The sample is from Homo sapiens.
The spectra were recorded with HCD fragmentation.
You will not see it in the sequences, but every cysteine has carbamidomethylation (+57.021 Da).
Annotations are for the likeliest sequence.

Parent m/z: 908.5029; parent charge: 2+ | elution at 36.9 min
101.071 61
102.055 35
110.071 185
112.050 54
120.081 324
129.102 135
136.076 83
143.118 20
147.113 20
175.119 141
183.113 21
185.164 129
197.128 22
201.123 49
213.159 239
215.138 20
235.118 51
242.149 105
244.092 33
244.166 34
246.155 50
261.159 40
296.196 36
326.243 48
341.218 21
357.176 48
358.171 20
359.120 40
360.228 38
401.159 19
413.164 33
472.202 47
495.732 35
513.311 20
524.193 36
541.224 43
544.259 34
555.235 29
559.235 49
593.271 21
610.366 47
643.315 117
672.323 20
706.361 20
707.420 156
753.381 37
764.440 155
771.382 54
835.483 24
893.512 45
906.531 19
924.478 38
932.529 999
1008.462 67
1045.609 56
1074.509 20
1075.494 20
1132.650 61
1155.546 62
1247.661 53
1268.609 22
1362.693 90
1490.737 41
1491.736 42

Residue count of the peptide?
The peptide is 17 residues long.

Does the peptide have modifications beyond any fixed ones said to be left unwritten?
No reportable modification.

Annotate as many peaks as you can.
932.529 y9, 213.159 b2, 707.420 y6, 764.440 y7, 175.119 y1, 185.164 a2, 242.149 IQ internal, 1362.693 y13, 101.071 imm(Q), 1132.650 y11, 1045.609 y10, 771.382 b7, 1247.661 y12, 201.123 SL internal, 326.243 b3, 357.176 IQD internal, 610.366 y5, 472.202 IQDD internal, 1491.736 y14 iso1, 1490.737 y14, 359.120 QDD internal, 753.381 b7-H2O, 244.092 QD internal, 835.483 y8, 341.218 VIQ internal, 183.113 SL-H2O internal, 513.311 y4

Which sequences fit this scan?
IVIQDDSLPAGPPPQIR (0.99)

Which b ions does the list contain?
b2, b3 and b7.

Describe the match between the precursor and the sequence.
m/z calculated: 908.5018. Resulting error: +1.2 ppm.

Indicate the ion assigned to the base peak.
At m/z 932.529 the ion is y9, which denotes the last 9 residues (PAGPPPQIR), charge 1+.